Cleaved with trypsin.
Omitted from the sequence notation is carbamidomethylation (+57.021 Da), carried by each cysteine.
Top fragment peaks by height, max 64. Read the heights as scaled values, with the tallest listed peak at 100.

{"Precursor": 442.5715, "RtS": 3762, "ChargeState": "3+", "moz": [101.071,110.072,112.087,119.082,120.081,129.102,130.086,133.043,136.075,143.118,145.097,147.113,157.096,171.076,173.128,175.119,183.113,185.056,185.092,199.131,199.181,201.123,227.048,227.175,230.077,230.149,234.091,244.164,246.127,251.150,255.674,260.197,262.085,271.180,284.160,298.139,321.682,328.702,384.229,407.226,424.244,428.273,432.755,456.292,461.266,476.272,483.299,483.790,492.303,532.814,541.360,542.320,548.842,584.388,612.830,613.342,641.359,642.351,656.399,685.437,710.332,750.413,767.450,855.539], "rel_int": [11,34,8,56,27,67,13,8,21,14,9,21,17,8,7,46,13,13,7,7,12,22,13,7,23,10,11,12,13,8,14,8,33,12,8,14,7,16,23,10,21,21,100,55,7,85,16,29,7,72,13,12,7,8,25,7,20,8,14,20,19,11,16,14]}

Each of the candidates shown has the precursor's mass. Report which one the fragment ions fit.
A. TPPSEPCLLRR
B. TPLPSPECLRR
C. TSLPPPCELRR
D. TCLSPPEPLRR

TCLSPPEPLRR, option D.

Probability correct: 99%
Ion assignments: 175.12: y_1+ +R, 541.36: y_4+ +PLR, 271.18: y_4++, 767.45: y_6+ +PE, 384.23: y_6++, 432.76: y_7++ +P, 476.27: y_8++ +S, 532.81: y_9++ +L, 612.83: y_10++ +C, 262.09: b_2+ +TC, 424.24: y_7-NH3++, 234.09: a_2+, 112.09: Imm-R-NH3, 133.04: Imm-C(cam)